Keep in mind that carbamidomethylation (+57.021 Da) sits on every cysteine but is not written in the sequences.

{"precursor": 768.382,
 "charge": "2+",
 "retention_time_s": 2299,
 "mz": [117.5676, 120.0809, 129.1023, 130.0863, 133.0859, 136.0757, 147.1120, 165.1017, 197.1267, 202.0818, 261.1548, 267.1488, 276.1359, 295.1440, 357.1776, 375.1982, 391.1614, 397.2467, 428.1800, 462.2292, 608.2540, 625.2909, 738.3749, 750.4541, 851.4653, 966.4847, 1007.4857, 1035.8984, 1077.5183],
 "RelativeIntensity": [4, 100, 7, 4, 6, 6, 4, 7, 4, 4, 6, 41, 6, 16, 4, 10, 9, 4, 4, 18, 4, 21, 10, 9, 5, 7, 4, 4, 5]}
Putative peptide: FFFQDLIYSNNK [99%]
Monoisotopic mass: 1534.7456 Da | Intensity explained: 85% | Bonds covered: 9 of 11 | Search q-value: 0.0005 | From protein: Exported protein 3 (PF3D7_1024800, Q8IJF6) | Residues: 491-502 | Protein's organism: Plasmodium falciparum | Measured neutral mass: 1534.749 Da | Residues whose order the peaks leave open: F3-Q4
What each peak is: 120.0809 -> Imm-F, 267.1488 -> a2, 625.2909 -> y5, 462.2292 -> y4, 295.1440 -> b2, 738.3749 -> y6, 375.1982 -> y3, 391.1614 -> internal FQD, 129.1023 -> y1-H2O, 966.4847 -> y8, 136.0757 -> Imm-Y, 276.1359 -> internal FQ, 261.1548 -> y2, 851.4653 -> y7, 1077.5183 -> y9-NH3, 147.1120 -> y1, 130.0863 -> y1-NH3, 357.1776 -> internal QDL, 202.0818 -> internal SN

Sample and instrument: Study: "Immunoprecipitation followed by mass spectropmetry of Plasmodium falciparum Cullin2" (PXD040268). The material is from Plasmodium falciparum 3D7. Conditions of this sample: material: asexual blood-stage parasites (saponin-isolated); genotype: PfCullin-2-cDDHA knock-in (HA-tagged); treatment: bait PfCullin-2-HA; extract: anti-HA immunoprecipitate. Enzymatic digestion was performed using trypsin. Precursors were fragmented using HCD; instrument: Q Exactive HF.